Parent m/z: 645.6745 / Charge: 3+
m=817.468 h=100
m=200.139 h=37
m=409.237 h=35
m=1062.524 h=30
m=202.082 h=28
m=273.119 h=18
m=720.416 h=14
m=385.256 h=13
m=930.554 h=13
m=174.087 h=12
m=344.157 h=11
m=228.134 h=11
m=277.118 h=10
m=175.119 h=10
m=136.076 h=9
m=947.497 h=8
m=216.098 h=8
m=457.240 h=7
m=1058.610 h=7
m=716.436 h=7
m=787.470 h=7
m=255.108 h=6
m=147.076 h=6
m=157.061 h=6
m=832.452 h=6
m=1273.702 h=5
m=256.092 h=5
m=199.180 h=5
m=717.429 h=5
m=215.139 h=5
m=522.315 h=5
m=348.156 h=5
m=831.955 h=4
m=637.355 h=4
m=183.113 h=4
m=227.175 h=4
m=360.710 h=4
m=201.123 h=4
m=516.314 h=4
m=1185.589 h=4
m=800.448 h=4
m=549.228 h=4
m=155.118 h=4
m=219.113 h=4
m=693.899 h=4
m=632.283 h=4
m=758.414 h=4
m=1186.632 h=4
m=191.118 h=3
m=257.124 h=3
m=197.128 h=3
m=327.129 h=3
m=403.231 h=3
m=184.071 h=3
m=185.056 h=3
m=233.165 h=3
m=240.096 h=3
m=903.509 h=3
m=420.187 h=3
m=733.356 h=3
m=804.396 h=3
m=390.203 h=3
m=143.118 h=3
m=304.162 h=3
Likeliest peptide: NSAFEISQQLPPTHPIR - confident
PTMs: none
Cleavages seen: 12 of 16
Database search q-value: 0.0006
Protein: 14-3-3 protein (GL50803_006430, E2RU97)
Organism: Giardia intestinalis
Precursor neutral mass: 1934.002 Da
Specificity: one end was not made by the enzyme
Residues the ladder does not order: N1-S2, S7-Q8, P12-T13, P15-I16
Labelled peaks: 174.087 [a2], 175.119 [y1], 183.113 [internal-IS-H2O], 184.071 [b2-H2O], 185.056 [b2-NH3], 191.118 [internal-AF-CO], 201.123 [internal-IS], 202.082 [b2], 216.098 [internal-SQ], 219.113 [internal-AF], 255.108 [b3-H2O], 256.092 [b3-NH3], 257.124 [internal-QQ], 273.119 [b3], 277.118 [internal-FE], 344.157 [internal-SQQ], 348.156 [internal-AFE], 360.710 [y6++], 385.256 [y3], 390.203 [internal-FEI], 409.237 [y7++], 420.187 [b4], 457.240 [internal-ISQQ], 522.315 [y4], 549.228 [b5], 637.355 [y11++], 693.899 [y12++], 720.416 [y6], 758.414 [y13++], 800.448 [y7-NH3], 817.468 [y7], 831.955 [y14++], 832.452 [y14++ iso1], 930.554 [y8], 1058.610 [y9], 1273.702 [y11]

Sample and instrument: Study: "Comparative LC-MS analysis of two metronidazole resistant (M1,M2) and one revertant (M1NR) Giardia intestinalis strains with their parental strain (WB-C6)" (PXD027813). Species sampled: Giardia lamblia ATCC 50803. Sample details: material: trophozoite cells; medium: TYI-S-33; strain: WB-C6; genotype: parental, metronidazole sensitive. Enzyme: trypsin. MS2 spectra: HCD, acquired on Q Exactive Plus.